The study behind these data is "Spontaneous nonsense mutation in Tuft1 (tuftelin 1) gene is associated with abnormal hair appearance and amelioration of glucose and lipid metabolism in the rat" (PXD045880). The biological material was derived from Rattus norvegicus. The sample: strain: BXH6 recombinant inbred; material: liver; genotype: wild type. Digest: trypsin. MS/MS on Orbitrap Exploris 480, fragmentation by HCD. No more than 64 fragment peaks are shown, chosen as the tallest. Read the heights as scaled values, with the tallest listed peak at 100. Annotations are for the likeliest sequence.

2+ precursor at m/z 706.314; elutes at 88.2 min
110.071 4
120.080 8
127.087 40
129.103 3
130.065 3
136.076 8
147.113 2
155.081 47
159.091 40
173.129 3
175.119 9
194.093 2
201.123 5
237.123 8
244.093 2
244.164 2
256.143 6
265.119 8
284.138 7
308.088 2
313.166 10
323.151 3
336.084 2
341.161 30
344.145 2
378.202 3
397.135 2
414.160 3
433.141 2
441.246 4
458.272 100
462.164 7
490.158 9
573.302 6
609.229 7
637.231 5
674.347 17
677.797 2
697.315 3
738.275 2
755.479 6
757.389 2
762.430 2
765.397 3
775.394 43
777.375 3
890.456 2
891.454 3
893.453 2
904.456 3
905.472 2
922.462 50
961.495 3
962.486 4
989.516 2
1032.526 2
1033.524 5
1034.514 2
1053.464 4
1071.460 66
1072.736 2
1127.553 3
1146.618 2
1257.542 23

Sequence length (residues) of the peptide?
12 residues.

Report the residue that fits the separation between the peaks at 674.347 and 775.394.
Subtraction gives 101.047, which matches the residue mass of threonine (T) (101.048).

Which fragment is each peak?
175.119  y1
458.272  y4
573.302  y5
674.347  y6
775.394  y7
922.462  y8
1071.460  y9
1257.542  y10
677.797  y11++
155.081  b2
341.161  b3
490.158  b4
637.231  b5
738.275  b6
441.246  y4-NH3
757.389  y7-H2O
904.456  y8-H2O
323.151  b3-H2O
127.087  a2
313.166  a3
462.164  a4
609.229  a5
256.143  int. PW-CO
284.138  int. PW
308.088  int. WC(mmts)-CO
336.084  int. WC(mmts)
120.080  F immonium
159.091  W immonium

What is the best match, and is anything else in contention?
GPWC(mmts)FTTDPSVR
ID confidence: 0.99

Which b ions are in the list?
b2, b3, b4, b5 and b6.

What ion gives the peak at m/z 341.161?
m/z 341.161 is assigned as b3, that is, the first 3 residues (GPW), charge 1+.

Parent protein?
Plasminogen (Plg, Q01177), residues 434 to 445.